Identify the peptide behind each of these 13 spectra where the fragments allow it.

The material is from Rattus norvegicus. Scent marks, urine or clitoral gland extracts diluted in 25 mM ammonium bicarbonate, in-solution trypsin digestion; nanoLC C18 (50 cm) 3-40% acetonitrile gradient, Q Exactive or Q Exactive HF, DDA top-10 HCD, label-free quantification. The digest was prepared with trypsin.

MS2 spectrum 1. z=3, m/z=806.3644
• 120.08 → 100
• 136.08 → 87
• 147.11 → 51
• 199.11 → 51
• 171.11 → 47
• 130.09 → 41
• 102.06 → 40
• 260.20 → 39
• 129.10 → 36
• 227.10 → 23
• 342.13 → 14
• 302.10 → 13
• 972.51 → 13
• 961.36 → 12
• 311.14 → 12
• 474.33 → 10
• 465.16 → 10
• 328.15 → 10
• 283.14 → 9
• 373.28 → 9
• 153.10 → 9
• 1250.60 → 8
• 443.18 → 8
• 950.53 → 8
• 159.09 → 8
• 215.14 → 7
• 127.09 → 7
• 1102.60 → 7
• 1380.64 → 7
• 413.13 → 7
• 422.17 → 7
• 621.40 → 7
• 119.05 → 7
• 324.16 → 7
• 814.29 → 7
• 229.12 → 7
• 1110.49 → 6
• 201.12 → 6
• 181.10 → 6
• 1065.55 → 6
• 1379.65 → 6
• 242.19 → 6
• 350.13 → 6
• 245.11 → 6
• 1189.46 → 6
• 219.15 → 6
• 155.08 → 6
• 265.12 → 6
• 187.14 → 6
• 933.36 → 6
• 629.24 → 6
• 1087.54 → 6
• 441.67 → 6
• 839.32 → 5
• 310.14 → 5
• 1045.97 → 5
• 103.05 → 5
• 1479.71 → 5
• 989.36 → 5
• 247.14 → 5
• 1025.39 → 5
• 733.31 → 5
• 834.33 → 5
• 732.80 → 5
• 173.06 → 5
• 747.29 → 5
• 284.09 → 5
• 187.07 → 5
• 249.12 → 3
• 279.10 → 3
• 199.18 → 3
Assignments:
147.11: y1
260.20: y2
373.28: y3
187.14: y3++
474.33: y4
621.40: y5
950.53: y9
1087.54: y10
1250.60: y11
1379.65: y12
199.11: b2
328.15: b3
443.18: b4
629.24: b6
129.10: y1-H2O
130.09: y1-NH3
242.19: y2-H2O
181.10: b2-H2O
310.14: b3-H2O
171.11: a2
173.06: DG internal
187.07: GE internal
201.12: VE-CO internal
215.14: TI internal
219.15: FV-CO internal
227.10: PE internal
229.12: VE internal
247.14: FV internal
249.12: TF internal
283.14: YF-CO internal
284.09: EDG-H2O internal
302.10: EDG internal
311.14: YF internal
342.13: PED internal
350.13: GEY internal
465.16: DGEY internal
102.06: imm. E
120.08: imm. F
136.08: imm. Y
1380.64: y12 isotope
Shortlist:
1. TPEDGEYFVEYDGGNTFTILK + a sodium ion in place of a proton (+21.982 Da) (site open) | 90%

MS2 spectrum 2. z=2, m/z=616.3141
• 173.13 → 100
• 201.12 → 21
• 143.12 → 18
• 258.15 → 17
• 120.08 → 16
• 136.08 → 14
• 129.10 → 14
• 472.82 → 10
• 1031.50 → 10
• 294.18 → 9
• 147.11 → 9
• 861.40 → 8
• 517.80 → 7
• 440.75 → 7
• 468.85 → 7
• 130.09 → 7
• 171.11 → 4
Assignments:
147.11: y1
294.18: y2
861.40: y7
1031.50: y9
201.12: b2
258.15: b3
129.10: y1-H2O
130.09: y1-NH3
173.13: a2
143.12: LG-CO internal
171.11: LG internal
120.08: imm. F
136.08: imm. Y
Shortlist:
1. SLGLDTTSYFK | 99%
Share of listed intensity explained: 89%; Bond coverage: 5 of 10; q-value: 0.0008; Protein match: Lanosterol synthase (Lss, P48450); Protein's organism: Rattus norvegicus; Cleavage: one end was not made by the enzyme

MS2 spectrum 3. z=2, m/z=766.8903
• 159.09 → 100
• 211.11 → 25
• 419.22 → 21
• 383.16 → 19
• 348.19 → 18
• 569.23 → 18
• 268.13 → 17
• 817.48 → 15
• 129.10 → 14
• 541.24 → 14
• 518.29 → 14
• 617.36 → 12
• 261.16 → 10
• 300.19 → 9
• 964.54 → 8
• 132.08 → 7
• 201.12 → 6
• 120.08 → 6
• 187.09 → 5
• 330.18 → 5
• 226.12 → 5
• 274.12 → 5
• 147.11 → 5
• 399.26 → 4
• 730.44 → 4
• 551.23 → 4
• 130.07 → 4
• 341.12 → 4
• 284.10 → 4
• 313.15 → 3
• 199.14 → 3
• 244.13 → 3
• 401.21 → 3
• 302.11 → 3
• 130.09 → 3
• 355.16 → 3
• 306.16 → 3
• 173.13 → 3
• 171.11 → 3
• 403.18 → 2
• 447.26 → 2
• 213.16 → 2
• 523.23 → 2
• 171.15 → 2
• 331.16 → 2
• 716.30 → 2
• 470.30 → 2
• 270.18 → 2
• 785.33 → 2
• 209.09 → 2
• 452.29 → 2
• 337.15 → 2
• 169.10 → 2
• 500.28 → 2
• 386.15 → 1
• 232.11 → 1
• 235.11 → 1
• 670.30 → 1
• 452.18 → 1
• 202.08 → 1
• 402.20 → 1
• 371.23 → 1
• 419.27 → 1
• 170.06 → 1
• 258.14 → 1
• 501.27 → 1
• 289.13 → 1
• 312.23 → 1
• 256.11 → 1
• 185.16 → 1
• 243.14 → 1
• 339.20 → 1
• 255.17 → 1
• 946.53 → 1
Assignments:
147.11: y1
261.16: y2
348.19: y3
419.22: y4
518.29: y5
617.36: y6
730.44: y7
817.48: y8
964.54: y9
211.11: b2
268.13: b3
383.16: b4
569.23: b5
716.30: b6
129.10: y1-H2O
130.09: y1-NH3
243.14: y2-H2O
244.13: y2-NH3
330.18: y3-H2O
331.16: y3-NH3
401.21: y4-H2O
402.20: y4-NH3
500.28: y5-H2O
501.27: y5-NH3
946.53: y9-H2O
551.23: b5-H2O
785.33: b7-H2O
355.16: a4
541.24: a5
171.11: VA internal
171.15: VV-CO internal
173.13: SI-CO internal
185.16: IV-CO internal
199.14: VV internal
201.12: SI internal
202.08: SN internal
213.16: IV internal
235.11: FS internal
258.14: VAS internal
270.18: VVA internal
274.12: DW-CO internal
300.19: SIV internal
302.11: DW internal
312.23: IVV internal
399.26: SIVV internal
447.26: FSIV internal
120.08: imm. F
159.09: imm. W
Shortlist:
1. LN[-17.0265]GDWFSIVVASNK | 75%

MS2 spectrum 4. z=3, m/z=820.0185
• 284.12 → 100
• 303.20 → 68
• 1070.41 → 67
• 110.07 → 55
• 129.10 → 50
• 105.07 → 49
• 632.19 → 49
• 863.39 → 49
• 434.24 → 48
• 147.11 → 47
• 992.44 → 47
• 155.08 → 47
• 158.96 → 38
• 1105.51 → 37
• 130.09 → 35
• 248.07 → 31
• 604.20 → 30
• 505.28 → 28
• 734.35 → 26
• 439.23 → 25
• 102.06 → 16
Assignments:
147.11: y1
303.20: y3
434.24: y4
505.28: y5
734.35: y7
863.39: y8
992.44: y9
1105.51: y10
248.07: b2
632.19: b5
1070.41: b9
129.10: y1-H2O
130.09: y1-NH3
604.20: a5
155.08: PG internal
284.12: PGE internal
439.23: PLNN internal
102.06: imm. E
110.07: imm. H
Shortlist:
1. SC[+57.0215]C[+57.0215]SHPLNNPGELEENDAMGVK | 99%
Share of listed intensity explained: 91%; Bond coverage: 11 of 21; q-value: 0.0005; Protein match: Isopentenyl-diphosphate Delta-isomerase 1 (Idi1, O35760); Protein's organism: Rattus norvegicus; Cleavage: one end was not made by the enzyme

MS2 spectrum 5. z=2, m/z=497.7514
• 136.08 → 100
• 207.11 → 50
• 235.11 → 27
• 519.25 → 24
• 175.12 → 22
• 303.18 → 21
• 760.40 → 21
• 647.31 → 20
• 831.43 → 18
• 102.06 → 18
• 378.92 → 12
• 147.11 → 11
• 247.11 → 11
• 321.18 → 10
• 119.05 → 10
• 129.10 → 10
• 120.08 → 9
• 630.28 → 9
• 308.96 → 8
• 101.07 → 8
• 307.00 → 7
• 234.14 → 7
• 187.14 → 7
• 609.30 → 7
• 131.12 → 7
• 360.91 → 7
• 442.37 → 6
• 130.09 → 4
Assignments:
175.12: y1
303.18: y2
519.25: y4
647.31: y5
760.40: y6
831.43: y7
235.11: b2
630.28: y5-NH3
207.11: a2
101.07: imm. Q
136.08: imm. Y
Shortlist:
1. YALQSQ[+0.9840]QR | 85%
2. YALQSQQ[+0.9840]R | 10%
Share of listed intensity explained: 67%; Bond coverage: 6 of 7; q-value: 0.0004; Protein match: 3-ketoacyl-CoA thiolase, mitochondrial (Acaa2, P13437); Protein's organism: Rattus norvegicus

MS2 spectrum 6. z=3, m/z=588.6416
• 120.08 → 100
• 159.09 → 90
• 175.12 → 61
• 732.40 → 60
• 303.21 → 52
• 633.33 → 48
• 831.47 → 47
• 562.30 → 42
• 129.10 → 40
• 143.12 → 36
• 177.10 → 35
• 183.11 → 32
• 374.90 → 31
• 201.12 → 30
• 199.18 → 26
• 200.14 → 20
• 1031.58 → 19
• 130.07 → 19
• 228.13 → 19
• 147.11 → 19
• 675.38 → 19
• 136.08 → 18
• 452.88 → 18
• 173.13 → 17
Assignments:
175.12: y1
303.21: y2
562.30: y4
633.33: y5
732.40: y6
831.47: y7
1031.58: y9
228.13: b2
200.14: a2
173.13: SI-CO internal
183.11: SI-H2O internal
201.12: SI internal
120.08: imm. F
159.09: imm. W
Shortlist:
1. LNGDWFSIVVASD[+57.0215]KR | 70%

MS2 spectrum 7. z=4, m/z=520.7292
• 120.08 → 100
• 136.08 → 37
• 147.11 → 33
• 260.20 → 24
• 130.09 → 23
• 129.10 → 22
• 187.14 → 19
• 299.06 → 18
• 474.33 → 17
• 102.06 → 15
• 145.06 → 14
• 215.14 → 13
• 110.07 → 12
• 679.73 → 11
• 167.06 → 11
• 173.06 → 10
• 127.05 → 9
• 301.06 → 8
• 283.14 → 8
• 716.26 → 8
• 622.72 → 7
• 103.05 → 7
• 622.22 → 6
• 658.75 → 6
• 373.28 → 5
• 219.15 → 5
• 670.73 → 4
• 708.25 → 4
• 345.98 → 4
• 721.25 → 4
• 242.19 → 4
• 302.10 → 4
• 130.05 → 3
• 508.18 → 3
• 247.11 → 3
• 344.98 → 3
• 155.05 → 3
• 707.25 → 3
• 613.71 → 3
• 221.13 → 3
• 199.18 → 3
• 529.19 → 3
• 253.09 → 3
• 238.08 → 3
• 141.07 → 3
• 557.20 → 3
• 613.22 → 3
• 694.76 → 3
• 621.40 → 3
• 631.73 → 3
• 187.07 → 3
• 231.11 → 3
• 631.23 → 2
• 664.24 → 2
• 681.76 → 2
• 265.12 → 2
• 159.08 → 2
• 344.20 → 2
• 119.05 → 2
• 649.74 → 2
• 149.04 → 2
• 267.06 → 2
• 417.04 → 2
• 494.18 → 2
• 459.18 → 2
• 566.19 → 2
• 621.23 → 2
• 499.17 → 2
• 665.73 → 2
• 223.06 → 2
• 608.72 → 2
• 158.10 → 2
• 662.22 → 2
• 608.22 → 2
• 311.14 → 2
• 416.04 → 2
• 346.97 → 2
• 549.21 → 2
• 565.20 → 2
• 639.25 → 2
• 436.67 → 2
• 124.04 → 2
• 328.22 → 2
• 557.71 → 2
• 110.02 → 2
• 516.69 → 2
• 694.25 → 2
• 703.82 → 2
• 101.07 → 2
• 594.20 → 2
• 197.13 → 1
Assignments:
147.11: y1
260.20: y2
373.28: y3
187.14: y3++
474.33: y4
621.40: y5
173.06: b2
302.10: b3
508.18: b8++
594.20: b10++
622.72: b11++
679.73: b12++
129.10: y1-H2O
130.09: y1-NH3
242.19: y2-H2O
155.05: b2-H2O
499.17: b8-H2O++
613.71: b11-H2O++
670.73: b12-H2O++
721.25: b13-H2O++
145.06: a2
159.08: GE-CO internal
187.07: GE internal
197.13: TI-H2O internal
215.14: TI internal
253.09: HD internal
283.14: YF-CO internal
311.14: YF internal
328.22: TIL internal
102.06: imm. E
110.07: imm. H
120.08: imm. F
136.08: imm. Y
Shortlist:
1. DGEYFVEHDGGNTFTILK, carrying a calcium ion in place of two protons (+37.947 Da) at an undetermined site | 90%
Protein match: RCG31930 (Mup4, A0A8I6A4R9); Protein's organism: Rattus norvegicus

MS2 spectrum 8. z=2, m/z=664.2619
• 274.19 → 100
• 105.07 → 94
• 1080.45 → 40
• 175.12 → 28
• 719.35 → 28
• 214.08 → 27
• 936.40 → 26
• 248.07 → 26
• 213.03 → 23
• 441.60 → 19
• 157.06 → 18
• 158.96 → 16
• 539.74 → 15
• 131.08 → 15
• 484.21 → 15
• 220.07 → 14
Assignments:
175.12: y1
274.19: y2
719.35: y6
936.40: y8
1080.45: y10
248.07: b2
220.07: a2
Shortlist:
1. SC[+57.0215]GSGC[+57.0215]GSWDVR | 90%
Share of listed intensity explained: 52%; Bond coverage: 5 of 11; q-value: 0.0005; Protein match: Resistin (Retn, F7EKN8); Protein's organism: Rattus norvegicus; Cleavage: one end was not made by the enzyme

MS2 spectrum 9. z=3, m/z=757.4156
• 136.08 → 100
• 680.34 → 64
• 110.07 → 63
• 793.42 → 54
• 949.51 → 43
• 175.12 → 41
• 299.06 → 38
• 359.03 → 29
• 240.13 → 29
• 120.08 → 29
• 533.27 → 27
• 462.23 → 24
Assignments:
175.12: y1
462.23: y4
533.27: y5
680.34: y6
793.42: y7
949.51: y9
240.13: b3-H2O
110.07: imm. H
120.08: imm. F
136.08: imm. Y
Shortlist:
1. GTVAVLHPVVQGYGVIFATGER | 90%
Share of listed intensity explained: 88%; Bond coverage: 6 of 21; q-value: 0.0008

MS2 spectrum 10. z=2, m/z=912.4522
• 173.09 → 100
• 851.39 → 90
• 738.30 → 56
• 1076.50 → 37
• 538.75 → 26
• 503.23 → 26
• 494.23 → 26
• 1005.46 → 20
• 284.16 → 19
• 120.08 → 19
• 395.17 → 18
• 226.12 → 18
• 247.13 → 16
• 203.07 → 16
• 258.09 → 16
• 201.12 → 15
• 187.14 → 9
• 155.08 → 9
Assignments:
247.13: y2
395.17: b4
494.23: b5
738.30: b7
851.39: b8
1005.46: b10
503.23: b10++
1076.50: b11
538.75: b11++
155.08: PG internal
201.12: LS internal
203.07: SD internal
226.12: PGA internal
Shortlist:
1. AADHVEDLPGALSTLSDL | 90%
Share of listed intensity explained: 70%; Bond coverage: 7 of 17; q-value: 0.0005; Cleavage: one end was not made by the enzyme

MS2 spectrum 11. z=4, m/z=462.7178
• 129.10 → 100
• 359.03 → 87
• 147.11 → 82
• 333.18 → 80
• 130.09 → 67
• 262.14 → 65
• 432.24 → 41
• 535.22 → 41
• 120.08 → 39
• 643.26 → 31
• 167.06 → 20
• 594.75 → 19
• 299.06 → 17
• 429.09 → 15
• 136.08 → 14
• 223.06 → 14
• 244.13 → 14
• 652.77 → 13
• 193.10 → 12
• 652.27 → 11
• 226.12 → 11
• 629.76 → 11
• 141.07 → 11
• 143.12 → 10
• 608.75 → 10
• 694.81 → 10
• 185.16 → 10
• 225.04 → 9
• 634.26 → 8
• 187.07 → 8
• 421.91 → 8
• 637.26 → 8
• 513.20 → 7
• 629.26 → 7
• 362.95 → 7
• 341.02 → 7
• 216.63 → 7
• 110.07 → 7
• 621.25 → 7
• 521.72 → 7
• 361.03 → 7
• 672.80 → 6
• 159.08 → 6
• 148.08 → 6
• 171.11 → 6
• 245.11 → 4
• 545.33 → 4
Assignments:
147.11: y1
262.14: y2
333.18: y3
432.24: y4
216.63: y4++
545.33: y5
535.22: b9++
608.75: b10++
652.27: b11++
129.10: y1-H2O
130.09: y1-NH3
244.13: y2-H2O
245.11: y2-NH3
643.26: b11-H2O++
143.12: VA-CO internal
159.08: AD-CO internal
171.11: VA internal
187.07: AD internal
120.08: imm. F
652.77: b11++ isotope
Shortlist:
1. IKENGVC[+57.0215]TEFSLVADK + a calcium ion in place of two protons (+37.947 Da) (site open) | 40%

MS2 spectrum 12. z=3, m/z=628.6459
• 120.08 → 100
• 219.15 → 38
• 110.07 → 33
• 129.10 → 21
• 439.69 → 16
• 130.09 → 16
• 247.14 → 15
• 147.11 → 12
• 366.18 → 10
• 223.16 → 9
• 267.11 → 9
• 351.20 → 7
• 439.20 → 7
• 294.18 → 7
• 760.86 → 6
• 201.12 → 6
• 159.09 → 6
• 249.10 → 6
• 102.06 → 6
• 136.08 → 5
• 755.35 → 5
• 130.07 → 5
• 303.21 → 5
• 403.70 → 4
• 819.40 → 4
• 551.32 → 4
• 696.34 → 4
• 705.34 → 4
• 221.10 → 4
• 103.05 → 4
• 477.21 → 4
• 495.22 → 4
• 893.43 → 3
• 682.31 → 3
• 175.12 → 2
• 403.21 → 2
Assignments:
147.11: y1
294.18: y2
351.20: y3
551.32: y5
705.34: y12++
819.40: y14++
247.14: b2
439.69: b7++
129.10: y1-H2O
130.09: y1-NH3
696.34: y12-H2O++
760.86: y13-H2O++
219.15: a2
201.12: SL internal
249.10: EH-H2O internal
267.11: EH internal
366.18: VEH internal
102.06: imm. E
110.07: imm. H
120.08: imm. F
Shortlist:
1. VFVEHIDVLENSLGFK, carrying a calcium ion in place of two protons (+37.947 Da) at an undetermined site | 40%

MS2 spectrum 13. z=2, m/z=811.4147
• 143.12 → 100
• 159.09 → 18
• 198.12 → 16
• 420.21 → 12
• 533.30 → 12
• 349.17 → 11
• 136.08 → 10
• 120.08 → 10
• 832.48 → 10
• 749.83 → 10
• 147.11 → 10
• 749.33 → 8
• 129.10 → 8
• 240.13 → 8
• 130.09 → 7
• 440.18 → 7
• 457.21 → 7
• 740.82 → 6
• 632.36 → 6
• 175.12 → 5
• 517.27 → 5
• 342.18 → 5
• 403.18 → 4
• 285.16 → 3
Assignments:
147.11: y1
349.17: y3
420.21: y4
533.30: y5
632.36: y6
832.48: y8
285.16: b2
342.18: b3
457.21: b4
129.10: y1-H2O
130.09: y1-NH3
403.18: y4-NH3
440.18: b4-NH3
143.12: a1
120.08: imm. F
159.09: imm. W
Shortlist:
1. [+57.0215]-LNGDWFSIVLASDK | 75%